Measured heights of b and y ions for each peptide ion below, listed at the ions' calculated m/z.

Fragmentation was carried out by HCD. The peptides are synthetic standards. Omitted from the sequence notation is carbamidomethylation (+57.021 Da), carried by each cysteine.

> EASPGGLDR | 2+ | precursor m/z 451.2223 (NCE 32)
307.666;100 = y6++,
517.273;89 = y5,
614.326;82 = y6,
460.251;24 = y4,
701.358;24 = y7,
175.119;23 = y1,
201.087;14 = b2,
351.182;7 = y7++,
290.146;6 = y2,
403.230;5 = y3,
288.119;3 = b3,
772.395;3 = y8

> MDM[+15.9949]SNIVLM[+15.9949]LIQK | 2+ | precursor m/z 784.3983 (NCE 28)
860.527;100 = y7,
761.459;73 = y6,
275.171;45 = y2,
973.611;36 = y8,
501.340;32 = y4,
648.375;32 = y5,
708.269;32 = b6,
1174.686;32 = y10,
147.113;27 = y1,
388.255;27 = y3,
394.110;23 = b3,
1087.654;23 = y9,
247.075;14 = b2,
595.185;14 = b5,
807.338;14 = b7,
1180.541;14 = b10,
481.142;9 = b4,
661.365;9 = y11++,
920.422;9 = b8,
1067.457;9 = b9,
1293.625;9 = b11,
1321.722;9 = y11

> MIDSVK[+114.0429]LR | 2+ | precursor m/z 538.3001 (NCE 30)
831.468;100 = y6,
716.441;23 = y5,
530.341;16 = y3,
245.132;14 = b2,
944.552;13 = y7,
629.409;8 = y4,
360.159;6 = b3,
175.119;5 = y1,
288.203;5 = y2,
447.191;2 = b4,
472.780;2 = y7++,
416.238;1 = y6++

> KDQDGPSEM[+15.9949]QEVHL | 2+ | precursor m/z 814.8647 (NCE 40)
269.161;100 = y2,
487.215;20 = b4,
244.129;17 = b2,
372.188;11 = b3,
857.364;10 = b8,
368.229;9 = y3,
497.272;5 = y4,
625.330;5 = y5,
728.321;5 = b7,
1085.493;4 = y9,
544.236;3 = b5,
772.366;3 = y6

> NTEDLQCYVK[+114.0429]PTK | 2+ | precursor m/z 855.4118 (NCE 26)
345.213;100 = y3,
1365.610;75 = b10,
1137.572;50 = y8,
1009.514;46 = y7,
587.351;37 = y4,
798.390;28 = y12++,
1123.472;27 = b9,
573.251;18 = b5,
216.098;17 = b2,
460.167;16 = b4,
747.867;16 = y11++,
849.483;15 = y6,
345.140;12 = b3,
701.310;12 = b6,
686.420;10 = y5,
147.113;8 = y1

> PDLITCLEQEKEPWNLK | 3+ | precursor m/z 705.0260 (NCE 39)
213.087;100 = b2,
326.171;49 = b3,
657.372;42 = y5,
147.113;16 = y1,
374.240;15 = y3,
260.197;12 = y2,
914.509;6 = y7,
439.255;5 = b4,
560.319;5 = y4,
786.414;5 = y6,
1043.552;4 = y8,
1300.653;4 = y10,
540.303;3 = b5,
700.333;3 = b6,
837.911;2 = y13++,
1171.611;2 = y9,
813.417;1 = b7,
1413.737;1 = y11

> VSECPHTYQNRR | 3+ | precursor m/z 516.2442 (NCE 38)
724.328;100 = y11++,
536.276;70 = y8++,
616.291;40 = y9++,
680.812;30 = y10++,
175.119;20 = y1,
487.749;14 = y7++,
187.108;8 = b2,
419.220;8 = y6++,
837.433;4 = y6,
736.385;3 = y5,
974.492;2 = y7,
1071.544;2 = y8,
331.220;1 = y2,
445.263;1 = y3,
573.322;1 = y4

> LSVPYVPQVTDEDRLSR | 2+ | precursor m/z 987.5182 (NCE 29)
837.926;100 = y14++,
658.334;50 = y11++,
1315.660;41 = y11,
531.336;31 = y4,
775.406;22 = y6,
707.868;16 = y12++,
887.460;12 = y15++,
175.119;9 = y1,
560.308;9 = b5,
201.123;3 = b2,
375.235;3 = y3,
646.363;3 = y5

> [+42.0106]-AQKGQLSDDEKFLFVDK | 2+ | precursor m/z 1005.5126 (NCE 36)
262.140;100 = y2,
508.277;67 = y4,
242.114;65 = b2,
361.208;57 = y3,
427.230;37 = b4,
147.113;36 = y1,
621.361;35 = y5,
555.289;33 = b5,
768.429;29 = y6,
1342.652;19 = y11,
985.458;17 = b9,
668.373;15 = b6,
1025.567;14 = y8,
896.524;13 = y7,
1640.817;12 = y14,
370.208;11 = b3,
1455.737;11 = y12,
1114.501;8 = b10,
695.336;7 = b12++,
870.432;7 = b8,
884.959;7 = y15++,
1140.594;7 = y9,
1242.596;6 = b11,
1255.620;6 = y10,
1389.664;4 = b12,
1502.749;4 = b13,
755.405;3 = b7

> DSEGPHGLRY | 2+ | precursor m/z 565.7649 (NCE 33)
508.288;100 = y4,
400.214;90 = y7++,
799.421;81 = y7,
742.399;55 = y6,
323.177;44 = y5++,
645.347;42 = y5,
371.703;40 = y6++,
475.228;27 = b9++,
464.735;24 = y8++,
203.066;22 = b2,
928.464;20 = y8,
623.242;16 = b6,
338.182;14 = y2,
451.266;11 = y3,
389.130;8 = b4,
332.109;6 = b3,
680.263;6 = b7,
793.348;5 = b8,
182.081;4 = y1